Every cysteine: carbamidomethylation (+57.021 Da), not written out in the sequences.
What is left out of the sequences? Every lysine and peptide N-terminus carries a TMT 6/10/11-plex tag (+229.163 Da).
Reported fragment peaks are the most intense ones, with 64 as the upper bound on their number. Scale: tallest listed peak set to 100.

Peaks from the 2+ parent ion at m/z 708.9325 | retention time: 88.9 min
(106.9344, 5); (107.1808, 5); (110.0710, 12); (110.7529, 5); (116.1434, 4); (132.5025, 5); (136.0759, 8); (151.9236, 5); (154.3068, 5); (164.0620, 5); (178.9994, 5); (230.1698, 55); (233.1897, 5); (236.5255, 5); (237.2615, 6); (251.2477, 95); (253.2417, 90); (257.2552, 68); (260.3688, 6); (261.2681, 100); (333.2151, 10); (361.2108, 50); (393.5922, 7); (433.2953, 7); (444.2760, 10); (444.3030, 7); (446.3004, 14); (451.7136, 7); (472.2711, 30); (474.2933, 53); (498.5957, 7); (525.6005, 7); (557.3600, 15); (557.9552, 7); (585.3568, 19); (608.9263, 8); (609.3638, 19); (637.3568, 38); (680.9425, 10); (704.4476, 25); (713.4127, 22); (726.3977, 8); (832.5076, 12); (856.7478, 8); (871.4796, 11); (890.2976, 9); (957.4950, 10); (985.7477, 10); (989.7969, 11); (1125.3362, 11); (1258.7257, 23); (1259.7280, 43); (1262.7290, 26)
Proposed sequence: GGQIQASLGK, 0.90
Monoisotopic mass: 1415.8502 Da; Precursor mass error: +0.2 ppm; Intensity explained: 20%; Backbone bonds with an ion: 5 of 9; Protein: Uncharacterized protein (MGAL_10B066915, A0A8B6GLU9); Protein positions: 75-84
Fragment assignments: 230.17 [tag ion] | 472.27 [b_3] | 704.45 [y_5] | 713.41 [b_5] | 585.36 [b_4] | 557.36 [a_4] | 832.51 [y_6] | 871.48 [b_7] | 444.28 [a_3] | 433.30 [y_2]

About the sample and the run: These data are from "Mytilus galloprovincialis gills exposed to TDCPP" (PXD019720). Sample organism: Mytilus galloprovincialis. The sample: run type: fraction series; material: gills; mixed conditions: control, solvent control (acetone) and TDCPP 10 µg/L at 7 and 28 days; extract: high pH reversed-phase peptide fraction; fraction: fraction 7. Enzyme used for proteolysis: trypsin. The spectra were recorded on LTQ Orbitrap Elite.